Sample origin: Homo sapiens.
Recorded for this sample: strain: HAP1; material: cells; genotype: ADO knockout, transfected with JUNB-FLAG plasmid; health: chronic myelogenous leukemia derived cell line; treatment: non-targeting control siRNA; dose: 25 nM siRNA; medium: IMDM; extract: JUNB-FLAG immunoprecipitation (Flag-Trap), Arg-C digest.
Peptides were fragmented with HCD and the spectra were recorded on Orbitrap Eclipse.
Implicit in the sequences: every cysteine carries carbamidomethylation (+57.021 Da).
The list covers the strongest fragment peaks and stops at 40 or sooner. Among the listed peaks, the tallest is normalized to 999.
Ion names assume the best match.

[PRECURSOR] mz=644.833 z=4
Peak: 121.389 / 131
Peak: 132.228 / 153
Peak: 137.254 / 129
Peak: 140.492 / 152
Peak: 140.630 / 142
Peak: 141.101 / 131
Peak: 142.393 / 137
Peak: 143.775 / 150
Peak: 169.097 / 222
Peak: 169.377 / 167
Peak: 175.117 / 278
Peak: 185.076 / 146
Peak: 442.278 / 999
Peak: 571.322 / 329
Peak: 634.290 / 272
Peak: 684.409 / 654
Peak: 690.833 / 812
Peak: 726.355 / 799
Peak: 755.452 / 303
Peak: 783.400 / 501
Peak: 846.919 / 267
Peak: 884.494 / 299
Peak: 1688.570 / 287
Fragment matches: 175.12 (y1), 442.28 (y4), 571.32 (y5), 684.41 (y6), 755.45 (y7), 884.49 (y8), 169.10 (b2), 634.29 (b12^2), 690.83 (b13^2), 726.36 (b14^2), 846.92 (b16^2), 141.10 (a2)
Peptide call: APPGGCEERELALALQEALEPAVR, probability 0.90
Modifications: only the fixed ones; Chemical formula: C110H182N32O37S; Theoretical neutral mass: 2575.3064 Da; Backbone bonds with an ion: 10 of 23; Protein: Exosome complex component MTR3 (EXOSC6, Q5RKV6); Measured neutral mass: 2575.303 Da; Residues whose order the peaks leave open: A1-P2, P3-A12, L15-Q16, P21-V23